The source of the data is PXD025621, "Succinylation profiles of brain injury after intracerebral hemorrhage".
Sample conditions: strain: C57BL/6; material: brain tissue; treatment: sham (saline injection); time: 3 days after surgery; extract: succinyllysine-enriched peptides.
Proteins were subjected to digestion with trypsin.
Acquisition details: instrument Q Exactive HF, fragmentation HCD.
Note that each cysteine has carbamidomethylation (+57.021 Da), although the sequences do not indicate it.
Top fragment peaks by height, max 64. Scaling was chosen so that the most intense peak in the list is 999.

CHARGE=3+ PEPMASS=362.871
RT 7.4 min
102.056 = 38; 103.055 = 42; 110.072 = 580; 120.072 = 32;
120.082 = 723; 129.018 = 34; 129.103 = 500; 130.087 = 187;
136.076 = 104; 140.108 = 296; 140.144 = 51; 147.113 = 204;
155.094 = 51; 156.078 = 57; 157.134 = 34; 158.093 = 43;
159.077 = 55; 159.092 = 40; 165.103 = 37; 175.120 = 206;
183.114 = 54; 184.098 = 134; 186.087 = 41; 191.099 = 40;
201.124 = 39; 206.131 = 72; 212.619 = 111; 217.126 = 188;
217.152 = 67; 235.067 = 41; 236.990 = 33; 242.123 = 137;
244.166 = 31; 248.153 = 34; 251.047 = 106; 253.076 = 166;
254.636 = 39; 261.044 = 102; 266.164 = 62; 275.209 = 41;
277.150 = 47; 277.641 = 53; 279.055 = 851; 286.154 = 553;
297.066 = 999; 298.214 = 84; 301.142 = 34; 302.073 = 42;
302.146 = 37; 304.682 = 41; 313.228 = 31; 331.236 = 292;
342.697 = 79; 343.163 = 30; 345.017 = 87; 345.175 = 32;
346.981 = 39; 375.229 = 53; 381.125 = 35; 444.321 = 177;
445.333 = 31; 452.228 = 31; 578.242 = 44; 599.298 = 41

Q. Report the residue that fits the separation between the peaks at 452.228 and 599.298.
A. The match is phenylalanine (F): gap 147.070, residue mass 147.068.

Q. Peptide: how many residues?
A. 8 residues.

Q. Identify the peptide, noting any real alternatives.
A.
1) HKDAFLK[Succinyl]K: 0.95

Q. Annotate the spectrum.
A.
m/z 110.072: imm(H)
m/z 120.082: imm(F)
m/z 129.103: y1-H2O
m/z 130.087: y1-NH3
m/z 147.113: y1
m/z 191.099: b3++
m/z 248.153: b2-H2O
m/z 266.164: b2
m/z 375.229: y2
m/z 452.228: b4
m/z 599.298: b5

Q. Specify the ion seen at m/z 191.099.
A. The m/z 191.099 peak is b3++, meaning the first 3 residues (HKD), charge 2+.

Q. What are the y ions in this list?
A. y1 and y2.

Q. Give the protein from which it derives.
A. Dihydrolipoyllysine-residue succinyltransferase component of 2-oxoglutarate dehydrogenase complex, mitochondrial (Dlst, Q9D2G2), residues 267 to 274.

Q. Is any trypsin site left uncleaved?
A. missed=1; after K2.